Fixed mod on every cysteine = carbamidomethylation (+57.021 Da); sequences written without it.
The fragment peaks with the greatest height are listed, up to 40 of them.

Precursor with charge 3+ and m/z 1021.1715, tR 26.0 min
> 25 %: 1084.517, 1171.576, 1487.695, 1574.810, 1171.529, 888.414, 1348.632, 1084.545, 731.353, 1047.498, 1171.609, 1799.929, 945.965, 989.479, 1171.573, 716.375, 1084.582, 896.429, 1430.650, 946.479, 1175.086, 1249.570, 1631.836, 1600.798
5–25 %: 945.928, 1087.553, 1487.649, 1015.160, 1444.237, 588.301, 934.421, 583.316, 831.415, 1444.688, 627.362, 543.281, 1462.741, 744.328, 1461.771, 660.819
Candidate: HPDLDENLISDVILGCVSPVGDQGGDIAR
Certainty: confident
PTMs: only the fixed ones; Chemical formula: C129H209N37O47S; Explained intensity: 57%; Measured neutral mass: 3060.493 Da
Peak labels:
- y6, 588.301
- y7, 716.375
- b13^2, 731.353
- y9, 888.414
- b16^2, 896.429
- b8, 934.421
- b17^2, 945.965
- b18^2, 989.479
- parent-18^3, 1015.160
- b9, 1047.498
- y11, 1084.545
- b20^2, 1087.553
- y12, 1171.573
- b11, 1249.570
- b12, 1348.632
- y14, 1430.650
- b13-17, 1444.688
- y28^2, 1462.741
- y15, 1487.695
- b14, 1574.810
- y16, 1600.798
- b15, 1631.836

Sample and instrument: Sample details: organism: Mycobacterium bovis BCG; medium: Sauton medium; extract: SDS-PAGE gel band, in-gel trypsin digest. Peptides were generated by digestion with trypsin. The spectra were recorded on TripleTOF 5600.